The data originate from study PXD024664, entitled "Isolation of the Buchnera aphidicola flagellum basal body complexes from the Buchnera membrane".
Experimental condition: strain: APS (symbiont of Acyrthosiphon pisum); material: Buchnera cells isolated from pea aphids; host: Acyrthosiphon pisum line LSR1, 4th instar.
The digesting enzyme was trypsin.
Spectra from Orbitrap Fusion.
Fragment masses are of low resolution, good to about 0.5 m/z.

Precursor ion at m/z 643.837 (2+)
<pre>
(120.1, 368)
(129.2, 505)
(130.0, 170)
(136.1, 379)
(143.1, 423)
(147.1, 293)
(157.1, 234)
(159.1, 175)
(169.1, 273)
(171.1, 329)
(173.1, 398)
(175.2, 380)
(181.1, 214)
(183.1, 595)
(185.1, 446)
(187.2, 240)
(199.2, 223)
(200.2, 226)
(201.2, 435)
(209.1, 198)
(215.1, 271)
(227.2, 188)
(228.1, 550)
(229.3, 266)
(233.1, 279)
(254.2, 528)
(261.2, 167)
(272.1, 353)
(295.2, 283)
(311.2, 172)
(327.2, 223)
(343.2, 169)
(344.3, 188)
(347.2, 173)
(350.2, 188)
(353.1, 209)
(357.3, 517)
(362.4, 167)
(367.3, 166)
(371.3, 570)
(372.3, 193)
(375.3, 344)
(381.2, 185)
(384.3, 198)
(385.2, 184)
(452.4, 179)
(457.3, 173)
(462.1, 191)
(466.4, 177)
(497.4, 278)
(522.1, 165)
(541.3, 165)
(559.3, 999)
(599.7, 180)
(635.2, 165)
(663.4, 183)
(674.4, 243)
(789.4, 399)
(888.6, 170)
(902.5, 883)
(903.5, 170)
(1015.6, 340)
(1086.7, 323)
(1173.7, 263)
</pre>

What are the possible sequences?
{"ISAIIDDPSPMK": "near certain"}

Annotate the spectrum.
y1 = 147.1 | a2 = 173.1 | b2-H2O = 183.1 | b2 = 201.2 | b3-H2O = 254.2 | y2-NH3 = 261.2 | b3 = 272.1 | y3-H2O or a4 = 357.3 | b4-H2O = 367.3 | y3 = 375.3 | y5-H2O = 541.3 | y5 = 559.3 | precursor-H2O(2+) = 635.2 | y6 = 674.4 | y7 = 789.4 | y8 = 902.5 | y8 iso1 = 903.5 | y9 = 1015.6 | y10 = 1086.7 | y11 = 1173.7

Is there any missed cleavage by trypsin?
Zero.

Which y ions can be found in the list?
y1, y3, y5, y6, y7, y8, y9, y10 and y11.

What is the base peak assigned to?
The peak at m/z 559.3 is y5: the last 5 residues (PSPMK), charge 1+.